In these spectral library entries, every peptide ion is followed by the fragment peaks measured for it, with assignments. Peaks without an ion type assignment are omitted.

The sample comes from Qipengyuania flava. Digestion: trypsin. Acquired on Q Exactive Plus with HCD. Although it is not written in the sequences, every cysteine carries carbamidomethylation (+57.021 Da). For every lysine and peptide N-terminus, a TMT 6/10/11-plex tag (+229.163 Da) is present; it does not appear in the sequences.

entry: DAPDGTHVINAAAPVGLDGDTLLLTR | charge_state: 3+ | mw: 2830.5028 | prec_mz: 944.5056
Mass,Abund,ion
110.071,0.607,imm H
169.133,0.112,int. PV-CO
175.118,0.070,y1
197.128,0.063,int. PV
230.170,0.107,tag ion
254.149,0.057,int. PVG
416.233,0.055,b2
453.217,0.213,b7-H2O^2
462.224,1.000,b7^2
511.758,0.619,b8^2
568.300,0.241,b9^2
625.320,0.457,b10^2
628.312,0.177,b4
660.839,0.543,b11^2
696.356,0.311,b12^2
716.464,0.189,y6
731.874,0.146,b13^2
768.374,0.099,b6-H2O
786.381,0.387,b6
888.514,0.253,y8
923.447,0.199,b7
1003.546,0.087,y9
1022.504,0.064,b8
1116.613,0.057,y10
1173.650,0.202,y11
1272.712,0.058,y12
1369.766,0.550,y13
1440.798,0.139,y14
1441.813,0.143,y14+i
1511.847,0.127,y15
END
Certainty: high

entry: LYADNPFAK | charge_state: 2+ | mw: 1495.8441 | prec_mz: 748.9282
Mass,Abund,ion
120.081,0.029,imm F
136.075,0.027,imm Y
230.170,1.000,tag ion
315.259,0.313,a1
343.253,0.475,b1
376.274,0.435,y1
447.310,0.286,y2
478.322,0.044,a2
506.317,0.307,b2
577.354,0.157,b3
594.380,0.117,y3
691.433,0.587,y4
692.373,0.614,b4
739.920,0.077,p-H2O^2
740.416,0.169,p-NH3^2
788.442,0.039,y5-NH3
805.475,0.483,y5
903.477,0.043,b6
920.505,0.101,y6
991.538,0.159,y7
1050.547,0.096,b7
1121.583,0.119,b8
1154.602,0.229,y8
END
Certainty: high